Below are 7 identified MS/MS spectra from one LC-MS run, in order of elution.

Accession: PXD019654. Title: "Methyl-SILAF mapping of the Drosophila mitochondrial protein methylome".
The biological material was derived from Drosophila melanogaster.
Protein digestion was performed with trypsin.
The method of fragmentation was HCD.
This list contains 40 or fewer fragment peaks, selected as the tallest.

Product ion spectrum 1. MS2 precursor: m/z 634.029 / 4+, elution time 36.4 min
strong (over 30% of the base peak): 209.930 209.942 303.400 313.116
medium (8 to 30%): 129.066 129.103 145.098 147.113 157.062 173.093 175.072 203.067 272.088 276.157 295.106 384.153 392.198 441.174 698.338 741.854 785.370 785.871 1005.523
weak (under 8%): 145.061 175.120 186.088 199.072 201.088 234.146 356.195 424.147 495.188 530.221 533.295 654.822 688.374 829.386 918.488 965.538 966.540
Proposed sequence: ESNAGAGSSDSSSSSDTSGEAKKEEK isolated at M+1
Probability correct: 90%
Modified residues: none; Explained intensity: 39%; Backbone bonds with an ion: 10 of 25; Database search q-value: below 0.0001; Order taken from the database: E1-A6, G7-S11, S15-T17, G19-K22, K23-E24
Interpreted peaks: y1+ +K at 147.113; y2+ +E at 276.157; y4+ +KE at 533.295; y8+ at 918.488; y9+ +S at 1005.523; y12++ +SDT at 654.822; y13++ +S at 698.338; y14++ +S at 741.854; y15++ +S at 785.370; b6+ at 530.221; y1-H2O+ at 129.103; b2-H2O+ at 199.072; b3-H2O+ at 313.116; b4-H2O+ at 384.153; b5-H2O+ at 441.174; GAG internal at 186.088; y15++ isotope at 785.871

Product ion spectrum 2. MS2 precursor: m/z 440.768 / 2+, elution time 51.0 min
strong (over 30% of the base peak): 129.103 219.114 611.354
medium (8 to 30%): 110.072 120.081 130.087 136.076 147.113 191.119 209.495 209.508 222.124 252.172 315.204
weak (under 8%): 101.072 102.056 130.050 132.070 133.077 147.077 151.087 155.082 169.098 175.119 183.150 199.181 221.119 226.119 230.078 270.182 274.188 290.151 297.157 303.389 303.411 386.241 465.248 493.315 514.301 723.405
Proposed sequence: (+27.99)-IKPGAAPAK
Probability correct: 90%
Modified residues: formylation on the N-terminus; Explained intensity: 55%; Backbone bonds with an ion: 5 of 8; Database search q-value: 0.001; Order taken from the database: I1-K2, G4-A5, P7-A8
Interpreted peaks: y1+ +K at 147.113; y3+ +PA at 315.204; y4+ +A at 386.241; y6+ +GA at 514.301; y7+ +P at 611.354; b2+ +(+27.99)-IK at 270.182; y1-H2O+ at 129.103; y1-NH3+ at 130.087; b2-H2O+ at 252.172; PGA internal at 226.119; PGAA internal at 297.157; PGAAPA internal at 465.248

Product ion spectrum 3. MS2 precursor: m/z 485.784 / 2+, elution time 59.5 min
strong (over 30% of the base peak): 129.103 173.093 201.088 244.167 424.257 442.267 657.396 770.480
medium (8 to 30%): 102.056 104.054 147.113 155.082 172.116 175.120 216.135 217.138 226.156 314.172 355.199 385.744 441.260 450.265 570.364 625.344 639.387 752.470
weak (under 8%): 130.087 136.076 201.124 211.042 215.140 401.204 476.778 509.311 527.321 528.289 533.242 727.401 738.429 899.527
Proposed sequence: AELSKPTPK
Probability correct: 99%
Modified residues: none; Explained intensity: 82%; Backbone bonds with an ion: 7 of 8; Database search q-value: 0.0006; Order taken from the database: P6-T7
Interpreted peaks: y1+ +K at 147.113; y2+ +P at 244.167; y4+ +PT at 442.267; y5+ +K at 570.364; y6+ +S at 657.396; y7+ +L at 770.480; y7++ at 385.744; y8+ +E at 899.527; y8++ at 450.265; b2+ +AE at 201.088; b3+ +L at 314.172; b4+ +S at 401.204; b7+ +KPT at 727.401; y1-H2O+ at 129.103; y1-NH3+ at 130.087; y2-H2O+ at 226.156; y4-H2O+ at 424.257; y6-H2O+ at 639.387; y7-H2O+ at 752.470; y8-H2O++ at 441.260; b7-H2O++ at 355.199; a2+ at 173.093; parent-H2O++ at 476.778; LS internal at 201.124; SK internal at 216.135; Imm-E at 102.056

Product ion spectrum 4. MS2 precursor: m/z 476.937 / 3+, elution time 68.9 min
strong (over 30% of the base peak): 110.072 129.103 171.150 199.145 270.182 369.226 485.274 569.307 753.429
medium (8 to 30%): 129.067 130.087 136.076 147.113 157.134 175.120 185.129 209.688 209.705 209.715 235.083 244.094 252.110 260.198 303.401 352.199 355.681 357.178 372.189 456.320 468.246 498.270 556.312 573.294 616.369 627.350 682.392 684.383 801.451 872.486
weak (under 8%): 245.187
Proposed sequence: KENIAAGQNELLK isolated at M+1
Probability correct: 99%
Modified residues: none; Explained intensity: 26%; Backbone bonds with an ion: 7 of 12; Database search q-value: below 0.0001; Order taken from the database: K1-N3, G7-Q8, N9-L11
Interpreted peaks: y1+ +K at 147.113; y2+ +L at 260.198; y5+ +NEL at 616.369; y7+ +GQ at 801.451; y8+ +A at 872.486; b3+ +KEN at 372.189; b4+ +I at 485.274; b5+ +A at 556.312; b6+ +A at 627.350; y1-H2O+ at 129.103; y1-NH3+ at 130.087; b4-NH3+ at 468.246; ENI internal at 357.178

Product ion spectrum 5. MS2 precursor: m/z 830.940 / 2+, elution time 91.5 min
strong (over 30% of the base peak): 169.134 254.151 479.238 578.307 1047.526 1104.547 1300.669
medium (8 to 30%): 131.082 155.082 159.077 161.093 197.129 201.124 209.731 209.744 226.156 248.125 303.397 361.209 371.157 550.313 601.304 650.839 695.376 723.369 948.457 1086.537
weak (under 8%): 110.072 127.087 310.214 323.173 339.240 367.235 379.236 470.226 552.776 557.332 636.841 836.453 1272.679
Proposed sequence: VNAGHVPGTDVGPVISAA
Probability correct: 99%
Modified residues: none; Explained intensity: 81%; Backbone bonds with an ion: 9 of 17; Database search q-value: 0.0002; Order taken from the database: V1-H5, P7-D10
Interpreted peaks: y2+ +AA at 161.093; y3+ +S at 248.125; y4+ +I at 361.209; y6+ +PV at 557.332; b5+ at 479.238; b6+ +V at 578.307; b10+ at 948.457; b11+ +V at 1047.526; b12+ +G at 1104.547; b12++ at 552.776; b13++ +P at 601.304; b14+ +V at 1300.669; b14++ at 650.839; b12-H2O+ at 1086.537; a6+ at 550.313; a14+ at 1272.679; PG-CO internal at 127.087; GT-CO internal at 131.082; PG internal at 155.082; GT internal at 159.077; VP-CO internal at 169.134; VP internal at 197.129; IS internal at 201.124; VPG internal at 254.151; PVI internal at 310.214; GPVI internal at 367.235; PGTD internal at 371.157; PGTDV internal at 470.226; Imm-H at 110.072

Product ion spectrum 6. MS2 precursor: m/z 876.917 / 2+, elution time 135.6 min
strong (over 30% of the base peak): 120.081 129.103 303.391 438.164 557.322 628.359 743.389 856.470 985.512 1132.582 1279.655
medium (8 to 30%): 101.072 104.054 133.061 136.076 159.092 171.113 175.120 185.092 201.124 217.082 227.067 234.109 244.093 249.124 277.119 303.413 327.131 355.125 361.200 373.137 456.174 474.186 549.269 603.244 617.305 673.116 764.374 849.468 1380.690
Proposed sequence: EDQTFFELDAPVWR
Probability correct: 99%
Modified residues: none; Explained intensity: 68%; Backbone bonds with an ion: 10 of 13; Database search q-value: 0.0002; Order taken from the database: E1-Q3, P11-V12
Interpreted peaks: y1+ +R at 175.120; y2+ +W at 361.200; y4+ +PV at 557.322; y5+ +A at 628.359; y6+ +D at 743.389; y7+ +L at 856.470; y8+ +E at 985.512; y9+ +F at 1132.582; y10+ +F at 1279.655; y11+ +T at 1380.690; b3+ +EDQ at 373.137; b4+ +T at 474.186; b2-H2O+ at 227.067; b3-H2O+ at 355.125; b4-H2O+ at 456.174; b5-H2O+ at 603.244; a2+ at 217.082; DQ internal at 244.093; TF internal at 249.124; FE internal at 277.119; Imm-Q at 101.072; Imm-F at 120.081; Imm-W at 159.092

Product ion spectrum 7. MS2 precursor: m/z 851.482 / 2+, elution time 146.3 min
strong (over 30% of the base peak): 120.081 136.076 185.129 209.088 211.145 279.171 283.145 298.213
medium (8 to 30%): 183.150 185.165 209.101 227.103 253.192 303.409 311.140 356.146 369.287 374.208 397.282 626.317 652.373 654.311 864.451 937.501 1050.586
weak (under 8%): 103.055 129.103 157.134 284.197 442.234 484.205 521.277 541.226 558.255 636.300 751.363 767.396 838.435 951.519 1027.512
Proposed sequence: LALVPEEGAGLPIYFL
Probability correct: 90%
Modified residues: none; Explained intensity: 75%; Backbone bonds with an ion: 7 of 15; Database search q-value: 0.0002; Order taken from the database: L1-A2, P5-G10, P12-I13, F15-L16
Interpreted peaks: y2+ +FL at 279.171; y3+ +Y at 442.234; y5+ +PI at 652.373; b2+ +LA at 185.129; b3+ +L at 298.213; b4+ +V at 397.282; b10+ at 937.501; b11+ +L at 1050.586; a2+ at 157.134; a4+ at 369.287; LP-CO internal at 183.150; LP internal at 211.145; PE internal at 227.103; YF-CO internal at 283.145; ALV internal at 284.197; YF internal at 311.140; PEE internal at 356.146; PIY internal at 374.208; PEEGA internal at 484.205; PIYF internal at 521.277; PEEGAG internal at 541.226; Imm-F at 120.081; Imm-Y at 136.076